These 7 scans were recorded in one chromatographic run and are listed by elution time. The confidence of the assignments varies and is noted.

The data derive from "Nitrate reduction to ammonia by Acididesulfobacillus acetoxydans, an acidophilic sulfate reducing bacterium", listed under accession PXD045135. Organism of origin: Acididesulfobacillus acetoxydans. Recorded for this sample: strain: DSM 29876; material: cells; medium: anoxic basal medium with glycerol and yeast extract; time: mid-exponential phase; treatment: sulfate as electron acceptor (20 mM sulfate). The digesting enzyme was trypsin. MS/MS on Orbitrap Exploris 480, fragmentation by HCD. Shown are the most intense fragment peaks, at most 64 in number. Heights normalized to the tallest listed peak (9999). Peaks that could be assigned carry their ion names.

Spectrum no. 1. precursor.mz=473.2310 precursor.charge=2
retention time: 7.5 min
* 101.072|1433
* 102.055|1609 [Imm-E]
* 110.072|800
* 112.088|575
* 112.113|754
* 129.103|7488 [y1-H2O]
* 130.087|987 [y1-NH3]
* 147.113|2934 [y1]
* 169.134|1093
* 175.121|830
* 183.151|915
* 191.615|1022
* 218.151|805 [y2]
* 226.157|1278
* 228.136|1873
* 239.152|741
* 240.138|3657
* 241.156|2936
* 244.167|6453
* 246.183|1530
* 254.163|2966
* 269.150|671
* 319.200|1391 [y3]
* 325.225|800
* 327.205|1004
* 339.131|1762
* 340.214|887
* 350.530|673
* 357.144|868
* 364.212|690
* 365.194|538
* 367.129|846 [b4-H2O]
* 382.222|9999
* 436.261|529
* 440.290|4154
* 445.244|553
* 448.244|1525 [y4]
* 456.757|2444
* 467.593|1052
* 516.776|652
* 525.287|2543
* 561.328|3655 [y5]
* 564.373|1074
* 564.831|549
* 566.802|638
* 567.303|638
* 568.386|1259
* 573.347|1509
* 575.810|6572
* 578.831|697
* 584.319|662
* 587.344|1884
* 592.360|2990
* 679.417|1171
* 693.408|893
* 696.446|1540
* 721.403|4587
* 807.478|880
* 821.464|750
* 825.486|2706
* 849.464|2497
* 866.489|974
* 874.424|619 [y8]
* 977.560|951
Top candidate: ADDT[-18.0106]LETAK (speculative, 15%) / AD[-18.0106]DTLETAK (speculative, 10%) / ADD[-18.0106]TLETAK (speculative, 10%)

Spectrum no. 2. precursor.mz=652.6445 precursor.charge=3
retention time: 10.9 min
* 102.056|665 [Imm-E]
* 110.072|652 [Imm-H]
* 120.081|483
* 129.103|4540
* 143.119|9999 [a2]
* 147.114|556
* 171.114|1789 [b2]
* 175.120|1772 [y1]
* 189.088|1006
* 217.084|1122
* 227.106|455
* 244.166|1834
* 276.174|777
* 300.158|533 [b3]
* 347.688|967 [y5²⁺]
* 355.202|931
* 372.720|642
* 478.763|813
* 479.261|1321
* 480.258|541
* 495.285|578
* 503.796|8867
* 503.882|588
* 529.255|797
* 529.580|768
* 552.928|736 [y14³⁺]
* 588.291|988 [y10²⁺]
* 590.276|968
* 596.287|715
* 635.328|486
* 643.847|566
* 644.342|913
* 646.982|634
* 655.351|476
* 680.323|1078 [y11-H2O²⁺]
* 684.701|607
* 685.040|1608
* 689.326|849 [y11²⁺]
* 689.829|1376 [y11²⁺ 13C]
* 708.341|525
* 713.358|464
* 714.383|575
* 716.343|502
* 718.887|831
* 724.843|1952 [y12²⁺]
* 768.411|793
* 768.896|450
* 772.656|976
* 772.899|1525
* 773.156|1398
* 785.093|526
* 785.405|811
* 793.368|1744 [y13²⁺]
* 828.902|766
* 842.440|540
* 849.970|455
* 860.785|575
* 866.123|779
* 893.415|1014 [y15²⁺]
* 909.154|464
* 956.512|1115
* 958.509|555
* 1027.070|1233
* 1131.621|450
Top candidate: GIEAHAW[+15.9949]HGATDAEYRR (tentative, 50%) / GIEAHAWH[+15.9949]GATDAEYRR (speculative, 15%)

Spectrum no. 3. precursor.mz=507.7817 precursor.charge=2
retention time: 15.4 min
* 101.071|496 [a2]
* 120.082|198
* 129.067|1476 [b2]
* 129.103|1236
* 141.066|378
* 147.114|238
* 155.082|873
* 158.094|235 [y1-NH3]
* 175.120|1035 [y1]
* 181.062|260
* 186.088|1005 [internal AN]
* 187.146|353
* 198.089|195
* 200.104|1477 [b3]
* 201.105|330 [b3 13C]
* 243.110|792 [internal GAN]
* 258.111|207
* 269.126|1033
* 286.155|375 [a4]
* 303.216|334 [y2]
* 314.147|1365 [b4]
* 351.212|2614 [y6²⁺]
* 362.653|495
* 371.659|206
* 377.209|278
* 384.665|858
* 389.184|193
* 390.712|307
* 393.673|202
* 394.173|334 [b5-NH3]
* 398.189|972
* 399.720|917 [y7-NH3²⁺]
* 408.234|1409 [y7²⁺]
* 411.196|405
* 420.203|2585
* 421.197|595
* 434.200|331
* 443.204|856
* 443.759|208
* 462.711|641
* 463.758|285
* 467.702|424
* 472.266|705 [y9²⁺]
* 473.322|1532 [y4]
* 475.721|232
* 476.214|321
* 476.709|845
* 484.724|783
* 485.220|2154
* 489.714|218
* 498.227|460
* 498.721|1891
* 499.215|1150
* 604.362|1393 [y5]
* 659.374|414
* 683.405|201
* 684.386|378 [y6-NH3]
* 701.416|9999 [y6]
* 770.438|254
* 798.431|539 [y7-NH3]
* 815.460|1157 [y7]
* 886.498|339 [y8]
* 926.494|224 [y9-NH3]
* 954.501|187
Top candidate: AGANPMGIKR (firm, 99%)
Residues the ladder does not order: G7-I8

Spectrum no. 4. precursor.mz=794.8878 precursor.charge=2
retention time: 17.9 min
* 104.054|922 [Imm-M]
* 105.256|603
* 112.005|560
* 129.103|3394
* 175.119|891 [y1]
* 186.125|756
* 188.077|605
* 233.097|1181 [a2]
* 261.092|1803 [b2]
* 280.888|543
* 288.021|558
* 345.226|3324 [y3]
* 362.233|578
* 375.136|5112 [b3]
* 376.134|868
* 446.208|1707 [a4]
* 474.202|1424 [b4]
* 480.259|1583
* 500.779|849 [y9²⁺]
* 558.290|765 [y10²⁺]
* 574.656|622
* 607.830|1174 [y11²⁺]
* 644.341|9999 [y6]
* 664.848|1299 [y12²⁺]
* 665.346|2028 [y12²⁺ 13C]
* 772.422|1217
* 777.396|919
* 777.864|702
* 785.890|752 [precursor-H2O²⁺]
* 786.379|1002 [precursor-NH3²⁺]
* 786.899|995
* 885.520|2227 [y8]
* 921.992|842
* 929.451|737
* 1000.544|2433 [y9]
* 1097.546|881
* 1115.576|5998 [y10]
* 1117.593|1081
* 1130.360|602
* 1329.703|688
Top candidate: MENVN[+0.9840]DLKPSDIGR (firm, 99%)
Residues the ladder does not order: M1-E2, L7-K8, P9-D11, I12-G13

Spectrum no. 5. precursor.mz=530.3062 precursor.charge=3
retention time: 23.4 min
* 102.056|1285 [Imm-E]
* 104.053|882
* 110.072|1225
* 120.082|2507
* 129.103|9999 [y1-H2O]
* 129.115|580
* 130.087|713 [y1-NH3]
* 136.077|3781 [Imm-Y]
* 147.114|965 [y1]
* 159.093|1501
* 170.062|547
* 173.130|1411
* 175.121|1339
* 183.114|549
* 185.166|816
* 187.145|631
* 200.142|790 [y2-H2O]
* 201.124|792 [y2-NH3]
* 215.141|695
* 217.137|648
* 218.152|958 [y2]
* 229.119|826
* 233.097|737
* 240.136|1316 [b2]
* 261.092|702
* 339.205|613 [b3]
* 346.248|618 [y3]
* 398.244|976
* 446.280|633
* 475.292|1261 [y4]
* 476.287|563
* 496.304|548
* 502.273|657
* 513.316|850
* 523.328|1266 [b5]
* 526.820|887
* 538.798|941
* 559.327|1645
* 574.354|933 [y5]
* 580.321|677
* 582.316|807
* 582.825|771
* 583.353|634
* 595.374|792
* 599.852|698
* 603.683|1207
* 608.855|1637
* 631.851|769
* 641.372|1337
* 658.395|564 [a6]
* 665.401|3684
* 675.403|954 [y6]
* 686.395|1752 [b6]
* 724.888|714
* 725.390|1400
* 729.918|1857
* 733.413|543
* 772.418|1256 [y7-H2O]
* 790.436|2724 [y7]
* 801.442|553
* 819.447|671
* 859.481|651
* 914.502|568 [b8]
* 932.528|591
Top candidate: [-18.0106]-EKVLAYLDTVEKAK (tentative, 60%)

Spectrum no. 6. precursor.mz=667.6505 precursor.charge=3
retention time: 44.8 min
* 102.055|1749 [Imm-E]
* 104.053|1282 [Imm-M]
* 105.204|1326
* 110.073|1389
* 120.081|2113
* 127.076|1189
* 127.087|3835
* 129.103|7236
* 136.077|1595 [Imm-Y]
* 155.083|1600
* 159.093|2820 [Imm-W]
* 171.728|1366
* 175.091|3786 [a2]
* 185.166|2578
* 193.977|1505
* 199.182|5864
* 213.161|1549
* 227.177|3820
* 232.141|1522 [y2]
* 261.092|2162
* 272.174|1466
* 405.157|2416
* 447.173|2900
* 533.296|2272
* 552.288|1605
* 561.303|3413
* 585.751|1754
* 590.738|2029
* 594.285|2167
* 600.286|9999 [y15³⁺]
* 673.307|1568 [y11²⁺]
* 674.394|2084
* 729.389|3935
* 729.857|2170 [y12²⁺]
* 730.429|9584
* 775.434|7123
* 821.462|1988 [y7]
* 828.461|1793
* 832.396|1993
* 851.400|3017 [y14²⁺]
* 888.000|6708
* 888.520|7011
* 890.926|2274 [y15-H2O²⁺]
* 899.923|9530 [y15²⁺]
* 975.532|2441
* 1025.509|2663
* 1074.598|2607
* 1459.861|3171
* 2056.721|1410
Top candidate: AMPGWLDELEGYIKQGR plus a calcium ion in place of two protons (+37.947 Da), site not determined (tentative, 40%)

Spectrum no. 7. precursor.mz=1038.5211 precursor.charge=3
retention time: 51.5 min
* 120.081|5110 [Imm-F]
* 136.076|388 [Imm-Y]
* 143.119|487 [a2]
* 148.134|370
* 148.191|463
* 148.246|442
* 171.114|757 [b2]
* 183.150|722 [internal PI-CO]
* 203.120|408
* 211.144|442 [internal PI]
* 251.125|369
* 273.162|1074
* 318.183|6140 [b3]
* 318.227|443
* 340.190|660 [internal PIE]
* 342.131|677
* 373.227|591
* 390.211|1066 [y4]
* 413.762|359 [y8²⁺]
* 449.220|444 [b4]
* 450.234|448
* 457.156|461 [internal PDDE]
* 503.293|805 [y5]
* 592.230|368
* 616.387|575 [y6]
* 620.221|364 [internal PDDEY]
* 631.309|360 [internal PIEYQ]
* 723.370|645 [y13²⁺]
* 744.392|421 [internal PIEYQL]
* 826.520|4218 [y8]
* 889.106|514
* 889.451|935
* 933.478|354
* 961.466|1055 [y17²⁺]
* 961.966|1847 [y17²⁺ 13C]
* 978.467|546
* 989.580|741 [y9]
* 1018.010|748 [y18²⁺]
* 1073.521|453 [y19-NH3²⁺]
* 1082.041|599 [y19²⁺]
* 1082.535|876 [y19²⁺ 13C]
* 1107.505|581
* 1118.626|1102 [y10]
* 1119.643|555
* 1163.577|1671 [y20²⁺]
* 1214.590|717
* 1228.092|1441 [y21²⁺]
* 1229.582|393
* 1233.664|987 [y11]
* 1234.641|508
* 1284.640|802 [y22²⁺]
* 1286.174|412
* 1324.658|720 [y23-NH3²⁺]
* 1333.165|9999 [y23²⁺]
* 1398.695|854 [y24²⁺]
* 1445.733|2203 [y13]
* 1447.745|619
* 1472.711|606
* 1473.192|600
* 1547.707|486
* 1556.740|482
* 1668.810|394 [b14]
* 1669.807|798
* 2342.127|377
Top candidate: GLFMPIEYQLPDELPDDEYPLLLGTGR + a sodium ion in place of a proton (+21.982 Da) (site open) (good, 90%)